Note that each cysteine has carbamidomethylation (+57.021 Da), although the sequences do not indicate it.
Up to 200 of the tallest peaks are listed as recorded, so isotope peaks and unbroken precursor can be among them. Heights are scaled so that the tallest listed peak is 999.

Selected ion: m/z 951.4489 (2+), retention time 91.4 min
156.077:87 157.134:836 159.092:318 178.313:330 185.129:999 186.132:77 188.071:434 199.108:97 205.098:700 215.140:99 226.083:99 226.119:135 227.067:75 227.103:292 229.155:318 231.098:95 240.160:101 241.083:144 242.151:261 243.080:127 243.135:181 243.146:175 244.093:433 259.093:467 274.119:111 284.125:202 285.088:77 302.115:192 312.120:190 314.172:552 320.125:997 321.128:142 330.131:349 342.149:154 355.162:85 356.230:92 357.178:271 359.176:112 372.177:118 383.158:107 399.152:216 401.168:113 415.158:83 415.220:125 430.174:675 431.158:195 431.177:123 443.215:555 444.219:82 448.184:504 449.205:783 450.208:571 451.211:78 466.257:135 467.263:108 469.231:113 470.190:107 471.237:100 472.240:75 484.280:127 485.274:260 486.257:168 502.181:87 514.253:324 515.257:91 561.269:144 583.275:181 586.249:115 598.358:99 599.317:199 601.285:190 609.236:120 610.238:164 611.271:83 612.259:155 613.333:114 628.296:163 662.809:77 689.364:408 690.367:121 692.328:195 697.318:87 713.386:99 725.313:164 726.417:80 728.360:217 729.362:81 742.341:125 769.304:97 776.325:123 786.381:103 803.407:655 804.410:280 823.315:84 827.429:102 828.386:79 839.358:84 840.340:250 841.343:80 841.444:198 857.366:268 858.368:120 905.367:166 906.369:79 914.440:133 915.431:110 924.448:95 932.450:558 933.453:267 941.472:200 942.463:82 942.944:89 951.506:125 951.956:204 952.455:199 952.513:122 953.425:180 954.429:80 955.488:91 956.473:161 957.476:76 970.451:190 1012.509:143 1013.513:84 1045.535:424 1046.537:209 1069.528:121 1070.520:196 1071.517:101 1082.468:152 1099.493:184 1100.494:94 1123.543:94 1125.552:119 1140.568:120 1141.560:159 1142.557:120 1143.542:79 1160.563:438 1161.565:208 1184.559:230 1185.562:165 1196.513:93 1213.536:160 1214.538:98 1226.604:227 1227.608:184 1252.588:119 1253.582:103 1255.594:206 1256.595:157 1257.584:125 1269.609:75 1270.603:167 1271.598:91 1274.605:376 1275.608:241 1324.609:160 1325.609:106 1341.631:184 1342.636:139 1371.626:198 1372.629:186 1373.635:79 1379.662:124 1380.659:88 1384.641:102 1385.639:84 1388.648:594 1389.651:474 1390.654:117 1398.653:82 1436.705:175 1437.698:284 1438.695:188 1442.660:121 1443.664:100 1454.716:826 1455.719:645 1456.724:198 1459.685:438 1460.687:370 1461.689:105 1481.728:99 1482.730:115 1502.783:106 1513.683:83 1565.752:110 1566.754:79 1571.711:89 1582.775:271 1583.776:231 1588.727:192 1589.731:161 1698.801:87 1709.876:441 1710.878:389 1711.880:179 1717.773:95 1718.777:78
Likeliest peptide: ALEEANNDLENKIQDW, probability 0.99
Intensity explained: 63%
Backbone bonds with an ion: 14 of 15
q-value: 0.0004
Order taken from the database: A1-L2
Peak assignments: 157.134 = a2+ | 159.092 = immonium W | 185.129 = b2+ | 186.132 = b2+ 13C | 205.098 = y1+ | 215.140 = internal-LE-CO | 226.083 = internal-EN-H2O | 231.098 = internal-EE-CO | 241.083 = internal-EE-H2O | 242.151 = internal-IQ | 243.135 = internal-LE | 243.146 = internal-NK | 244.093 = internal-EN | 259.093 = internal-EE | 302.115 = y2-H2O+ | 312.120 = internal-EEA-H2O | 314.172 = b3+ | 320.125 = y2+ | 321.128 = y2+ 13C | 330.131 = internal-EEA | 356.230 = internal-NKI | 357.178 = internal-LEN | 372.177 = internal-LEE | 415.158 = internal-ANND | 415.220 = a4+ | 430.174 = y3-H2O+ | 431.158 = y3-NH3+ | 431.177 = y3-H2O+ 13C | 443.215 = b4+ | 444.219 = b4+ 13C | 448.184 = y3+ | 485.274 = internal-LENK | 486.257 = a5+ | 514.253 = b5+ | 515.257 = b5+ 13C | 561.269 = y4+ | 611.271 = b6-NH3+ | 628.296 = b6+ | 662.809 = b12-NH3++ | 689.364 = y5+ | 690.367 = y5+ 13C | 725.313 = b7-NH3+ | 742.341 = b7+ | 786.381 = y6-NH3+ | 803.407 = y6+ | 804.410 = y6+ 13C | 839.358 = b8-H2O+ | 840.340 = b8-NH3+ | 841.343 = b8-NH3+ 13C | 857.366 = b8+ | 858.368 = b8+ 13C | 914.440 = y7-H2O+ | 915.431 = y7-NH3+ | 932.450 = y7+ | 933.453 = y7+ 13C | 942.944 = precursor-NH3++ | 953.425 = b9-NH3+ | 954.429 = b9-NH3+ 13C | 970.451 = b9+ | 1045.535 = y8+ | 1046.537 = y8+ 13C | 1082.468 = b10-NH3+ | 1099.493 = b10+ | 1100.494 = b10+ 13C | 1143.542 = y9-NH3+ | 1160.563 = y9+ | 1161.565 = y9+ 13C | 1196.513 = b11-NH3+ | 1213.536 = b11+ | 1214.538 = b11+ 13C | 1274.605 = y10+ | 1275.608 = y10+ 13C | 1324.609 = b12-NH3+ | 1325.609 = b12-NH3+ 13C | 1341.631 = b12+ | 1342.636 = b12+ 13C | 1371.626 = y11-NH3+ | 1372.629 = y11-NH3+ 13C | 1373.635 = y11-NH3+ 13C2 | 1388.648 = y11+ | 1389.651 = y11+ 13C | 1390.654 = y11+ 13C2 | 1436.705 = b13-H2O+ | 1437.698 = b13-NH3+ | 1438.695 = b13-NH3+ 13C | 1442.660 = y12-NH3+ | 1443.664 = y12-NH3+ 13C | 1454.716 = b13+ | 1455.719 = b13+ 13C | 1456.724 = b13+ 13C2 | 1459.685 = y12+ | 1460.687 = y12+ 13C | 1461.689 = y12+ 13C2 | 1565.752 = b14-NH3+ | 1566.754 = b14-NH3+ 13C | 1571.711 = y13-NH3+ | 1582.775 = b14+ | 1583.776 = b14+ 13C | 1588.727 = y13+ | 1589.731 = y13+ 13C | 1717.773 = y14+ | 1718.777 = y14+ 13C

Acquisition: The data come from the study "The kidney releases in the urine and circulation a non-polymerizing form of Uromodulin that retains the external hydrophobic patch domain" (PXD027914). The sample derives from Homo sapiens. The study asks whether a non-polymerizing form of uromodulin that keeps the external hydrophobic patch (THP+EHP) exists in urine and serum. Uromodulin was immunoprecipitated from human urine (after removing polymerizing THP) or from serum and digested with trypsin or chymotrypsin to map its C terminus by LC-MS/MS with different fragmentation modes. Experimental condition: method: Orbitrap Fusion Lumos, chymotrypsin digest, EThcD. Digestion of the proteins employed chymotrypsin. For these spectra the fragmentation method was HCD.